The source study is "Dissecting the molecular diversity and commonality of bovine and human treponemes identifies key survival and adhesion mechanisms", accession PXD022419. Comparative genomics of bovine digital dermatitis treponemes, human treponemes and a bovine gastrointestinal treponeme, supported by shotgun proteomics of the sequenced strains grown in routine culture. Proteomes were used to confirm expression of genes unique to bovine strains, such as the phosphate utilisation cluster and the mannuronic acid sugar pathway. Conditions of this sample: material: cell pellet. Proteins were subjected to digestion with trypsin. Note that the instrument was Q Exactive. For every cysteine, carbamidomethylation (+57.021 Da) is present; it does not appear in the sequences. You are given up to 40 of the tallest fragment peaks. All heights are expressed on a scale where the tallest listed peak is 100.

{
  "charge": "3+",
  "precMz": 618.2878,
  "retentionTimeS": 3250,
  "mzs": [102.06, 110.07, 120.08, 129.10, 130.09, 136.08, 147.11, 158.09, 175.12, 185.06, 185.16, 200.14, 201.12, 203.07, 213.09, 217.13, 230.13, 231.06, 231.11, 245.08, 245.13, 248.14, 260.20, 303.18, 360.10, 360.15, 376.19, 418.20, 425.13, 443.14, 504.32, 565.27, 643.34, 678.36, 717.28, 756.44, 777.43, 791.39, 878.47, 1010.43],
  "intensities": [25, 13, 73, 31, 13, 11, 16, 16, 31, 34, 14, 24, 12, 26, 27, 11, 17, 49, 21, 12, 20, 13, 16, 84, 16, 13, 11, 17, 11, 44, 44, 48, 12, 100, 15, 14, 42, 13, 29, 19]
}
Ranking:
#1 EGDM(ox)FGEMALLENKPR [0.30]
#2 EGDMFGEM(ox)ALLENKPR [0.30]
Fragment assignments (top candidate):
| m/z | ion |
|---|---|
| 102.06 | a1 |
| 120.08 | Imm-F |
| 158.09 | y1-NH3 |
| 175.12 | y1 |
| 643.34 | y5 |
| 756.44 | y6 |